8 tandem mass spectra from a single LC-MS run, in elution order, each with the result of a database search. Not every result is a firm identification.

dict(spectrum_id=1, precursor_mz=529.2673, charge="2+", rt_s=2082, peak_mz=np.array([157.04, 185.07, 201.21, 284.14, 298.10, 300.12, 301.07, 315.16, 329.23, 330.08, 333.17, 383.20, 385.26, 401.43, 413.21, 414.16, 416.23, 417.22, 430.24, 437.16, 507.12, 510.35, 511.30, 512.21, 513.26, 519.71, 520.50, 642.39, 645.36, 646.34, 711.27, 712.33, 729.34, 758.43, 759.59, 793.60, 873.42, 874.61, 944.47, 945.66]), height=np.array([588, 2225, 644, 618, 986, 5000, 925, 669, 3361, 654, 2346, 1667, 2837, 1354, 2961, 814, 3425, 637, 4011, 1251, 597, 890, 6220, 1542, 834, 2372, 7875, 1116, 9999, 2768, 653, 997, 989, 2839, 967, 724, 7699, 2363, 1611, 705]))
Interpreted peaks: b2 185.07, b3 300.12, y3 329.23, a4 385.26, b4 413.21, b4 M+1 414.16, y4 416.23, y4 M+1 417.22, y8^2+ 437.16, b5-H2O 510.35, precursor-H2O^2+ 520.50, b6 642.39, y6 645.36, y6 M+1 646.34, b7-H2O 711.27, b7-NH3 712.33, b7 729.34, y7 758.43, y7 M+1 759.59, y8 873.42, y8 M+1 874.61, y9 944.47, y9 M+1 945.66
Suggested sequence: IADLN[+0.9840]NSPGR (75%); or IADLNN[+0.9840]SPGR (25%)
The fragments leave the site open.

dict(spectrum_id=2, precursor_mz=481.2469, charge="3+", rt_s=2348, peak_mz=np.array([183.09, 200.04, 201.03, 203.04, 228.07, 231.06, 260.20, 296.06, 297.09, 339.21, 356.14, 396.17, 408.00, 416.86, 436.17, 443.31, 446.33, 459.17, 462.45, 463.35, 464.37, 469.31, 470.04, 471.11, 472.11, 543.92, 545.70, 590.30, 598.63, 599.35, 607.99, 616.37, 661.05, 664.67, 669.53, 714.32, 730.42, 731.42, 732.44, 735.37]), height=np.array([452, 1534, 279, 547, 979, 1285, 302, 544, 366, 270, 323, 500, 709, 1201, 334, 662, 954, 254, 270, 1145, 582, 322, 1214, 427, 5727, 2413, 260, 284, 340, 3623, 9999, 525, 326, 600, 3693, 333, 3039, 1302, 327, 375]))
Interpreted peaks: a2 200.04, b2 228.07, b3-NH3 339.21, b3 356.14, y10^2+ 543.92, y11^2+ 607.99
Suggested sequence: NLQDTTTLHN[+0.9840]GVK (75%)

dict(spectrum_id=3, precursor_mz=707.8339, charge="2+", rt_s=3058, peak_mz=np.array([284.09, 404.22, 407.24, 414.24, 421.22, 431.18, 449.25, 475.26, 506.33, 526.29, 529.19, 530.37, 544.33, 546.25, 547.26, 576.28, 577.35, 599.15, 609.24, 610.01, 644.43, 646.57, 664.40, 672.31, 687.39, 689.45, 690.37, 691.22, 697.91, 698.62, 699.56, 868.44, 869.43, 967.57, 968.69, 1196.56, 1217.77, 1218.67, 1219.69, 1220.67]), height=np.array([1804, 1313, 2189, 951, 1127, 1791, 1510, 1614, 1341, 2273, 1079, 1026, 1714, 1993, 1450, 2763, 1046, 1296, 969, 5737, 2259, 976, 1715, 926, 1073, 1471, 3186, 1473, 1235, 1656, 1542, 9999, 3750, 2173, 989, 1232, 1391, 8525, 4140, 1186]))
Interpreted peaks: y3 404.22, b4-NH3 431.18, y4 475.26, b5-H2O 529.19, b5 547.26, y5 576.28, y5 M+1 577.35, y11^2+ 672.31, y6-H2O 687.39, y7 868.44, y7 M+1 869.43, y8 967.57, y8 M+1 968.69, y10 1196.56
Suggested sequence: AFN[+0.9840]NVYETAQTR (65%); or AFNN[+0.9840]VYETAQTR (35%)
The fragments leave the site open.

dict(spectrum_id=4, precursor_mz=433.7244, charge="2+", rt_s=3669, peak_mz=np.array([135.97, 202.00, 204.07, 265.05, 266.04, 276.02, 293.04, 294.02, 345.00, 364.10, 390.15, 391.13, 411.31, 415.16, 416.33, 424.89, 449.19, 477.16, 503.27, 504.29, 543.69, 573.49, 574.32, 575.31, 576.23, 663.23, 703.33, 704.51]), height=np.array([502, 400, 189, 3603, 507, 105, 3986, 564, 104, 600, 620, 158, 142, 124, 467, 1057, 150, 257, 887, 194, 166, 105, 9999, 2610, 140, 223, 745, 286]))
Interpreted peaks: y2 204.07, a2 265.05, b2 293.04, b3 364.10, y3 390.15, y3 M+1 391.13, precursor-H2O^2+ 424.89, b4 477.16, y4 503.27, y4 M+1 504.29, y5 574.32, y5 M+1 575.31, b5 663.23, y6 703.33, y6 M+1 704.51
Suggested sequence: YEALWGK (99%)

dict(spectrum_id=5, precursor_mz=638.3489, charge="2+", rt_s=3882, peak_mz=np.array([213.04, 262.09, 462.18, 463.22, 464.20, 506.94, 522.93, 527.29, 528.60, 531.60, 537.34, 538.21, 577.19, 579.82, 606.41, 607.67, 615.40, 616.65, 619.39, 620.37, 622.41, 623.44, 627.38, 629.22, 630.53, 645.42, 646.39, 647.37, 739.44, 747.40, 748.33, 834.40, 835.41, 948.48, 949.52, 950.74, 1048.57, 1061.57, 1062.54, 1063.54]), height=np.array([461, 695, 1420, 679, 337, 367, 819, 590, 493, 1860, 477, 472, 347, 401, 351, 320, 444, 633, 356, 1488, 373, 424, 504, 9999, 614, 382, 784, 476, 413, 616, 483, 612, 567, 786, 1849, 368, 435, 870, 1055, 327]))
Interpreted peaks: b2 213.04, y2 262.09, y4 462.18, b5 527.29, y10^2+ 531.60, y5 577.19, b6-H2O 622.41, b6-NH3 623.44, precursor-NH3^2+ 629.22, y7 747.40, y8 834.40, y9 948.48, y10 1061.57
Suggested sequence: LVINSLGDAESR at M+2 (90%)

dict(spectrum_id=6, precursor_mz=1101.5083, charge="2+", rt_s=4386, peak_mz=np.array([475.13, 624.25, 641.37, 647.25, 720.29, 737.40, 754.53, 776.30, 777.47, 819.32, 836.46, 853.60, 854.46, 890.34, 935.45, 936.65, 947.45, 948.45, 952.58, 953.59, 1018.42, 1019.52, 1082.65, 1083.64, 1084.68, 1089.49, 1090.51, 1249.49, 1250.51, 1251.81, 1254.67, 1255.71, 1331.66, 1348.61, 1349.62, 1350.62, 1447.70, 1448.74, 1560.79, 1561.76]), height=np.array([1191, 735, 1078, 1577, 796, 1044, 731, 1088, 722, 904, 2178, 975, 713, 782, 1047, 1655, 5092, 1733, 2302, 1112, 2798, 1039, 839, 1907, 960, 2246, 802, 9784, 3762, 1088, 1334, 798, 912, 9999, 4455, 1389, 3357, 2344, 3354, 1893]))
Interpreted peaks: y4 475.13, b6-H2O 624.25, y6 647.25, b7-H2O 737.40, y7 776.30, b8-H2O 836.46, b8 854.46, y8 890.34, b9-H2O 935.45, b9-NH3 936.65, y9 947.45, y9 M+1 948.45, b9 953.59, y10 1018.42, y10 M+1 1019.52, y11 1089.49, y11 M+1 1090.51, y12 1249.49, y12 M+1 1250.51, b12 1255.71, y13-NH3 1331.66, y13 1348.61, y13 M+1 1349.62, y14 1447.70, y14 M+1 1448.74, y15 1560.79, y15 M+1 1561.76
Suggested sequence: AVENN[+0.9840]ILVVC[+57.0215]AAGNEGDGNER (35%); or AVEN[+0.9840]NILVVC[+57.0215]AAGNEGDGNER (30%)
The fragments leave the site open.

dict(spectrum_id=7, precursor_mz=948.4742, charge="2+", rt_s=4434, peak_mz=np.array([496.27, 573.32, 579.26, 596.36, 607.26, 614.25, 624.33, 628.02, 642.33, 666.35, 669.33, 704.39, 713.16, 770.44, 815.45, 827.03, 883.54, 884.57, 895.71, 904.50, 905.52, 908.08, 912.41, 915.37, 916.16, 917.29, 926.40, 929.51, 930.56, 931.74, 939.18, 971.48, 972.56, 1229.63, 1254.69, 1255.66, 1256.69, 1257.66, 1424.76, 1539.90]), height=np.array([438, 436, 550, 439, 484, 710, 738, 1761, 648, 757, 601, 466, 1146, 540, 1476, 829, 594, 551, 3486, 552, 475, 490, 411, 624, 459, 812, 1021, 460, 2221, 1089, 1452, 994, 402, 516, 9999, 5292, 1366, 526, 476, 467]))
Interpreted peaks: y4 496.27, y10^2+ 579.26, a6 614.25, b6-H2O 624.33, y11^2+ 628.02, b6 642.33, y13^2+ 713.16, y14^2+ 770.44, y15^2+ 827.03, precursor-H2O^2+ 939.18, y8 971.48, y8 M+1 972.56, y11 1254.69, y11 M+1 1255.66, y13 1424.76, y14 1539.90
Suggested sequence: NELN[+0.9840]GIPSVC[+57.0215]ESVHIAR (65%)

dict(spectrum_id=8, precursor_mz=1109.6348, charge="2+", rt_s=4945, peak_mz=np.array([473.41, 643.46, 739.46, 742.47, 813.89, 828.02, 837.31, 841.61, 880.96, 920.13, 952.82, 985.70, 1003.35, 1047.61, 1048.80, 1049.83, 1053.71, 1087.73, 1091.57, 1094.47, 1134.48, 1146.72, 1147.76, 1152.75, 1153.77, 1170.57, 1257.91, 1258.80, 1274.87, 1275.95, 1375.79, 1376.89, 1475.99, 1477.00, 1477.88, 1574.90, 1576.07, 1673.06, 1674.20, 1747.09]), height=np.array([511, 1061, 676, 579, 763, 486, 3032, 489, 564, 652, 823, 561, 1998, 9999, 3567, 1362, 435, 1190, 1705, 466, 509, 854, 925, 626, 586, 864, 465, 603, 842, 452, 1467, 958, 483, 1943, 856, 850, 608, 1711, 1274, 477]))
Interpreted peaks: y5 473.41, y7 643.46, y8 742.47, y17-H2O^2+ 828.02, y17^2+ 837.31, y20^2+ 952.82, y21^2+ 1003.35, y11 1047.61, y11 M+1 1048.80, b11-H2O 1053.71, y12 1146.72, b12-H2O 1152.75, b12 1170.57, y13-NH3 1257.91, y13 1274.87, y13 M+1 1275.95, y14 1375.79, y14 M+1 1376.89, b15 1475.99, y15 1477.00, y15 M+1 1477.88, b16 1574.90, y17 1673.06, y17 M+1 1674.20
Suggested sequence: IVTGSSPVTTQVPHAVGIALAAK at M+1 (99%)

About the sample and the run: Taxonomy: Thermaerobacillus caldiproteolyticus. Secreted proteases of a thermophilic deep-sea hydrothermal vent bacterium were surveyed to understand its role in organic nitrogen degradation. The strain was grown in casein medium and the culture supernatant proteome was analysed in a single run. Experimental condition: strain: 1A02591; material: culture supernatant (secretome); medium: casein medium (0.3% casein, 0.2% yeast extract, artificial seawater, pH 7.5); time: 12 h growth at 55°C; extract: TCA/acetone precipitated proteins, trypsin digest; genome: JAEILW000000000. Digestion enzyme: trypsin. How were the spectra acquired? On LTQ Orbitrap Elite, using CID. Fragment masses are of low resolution, good to about 0.5 m/z.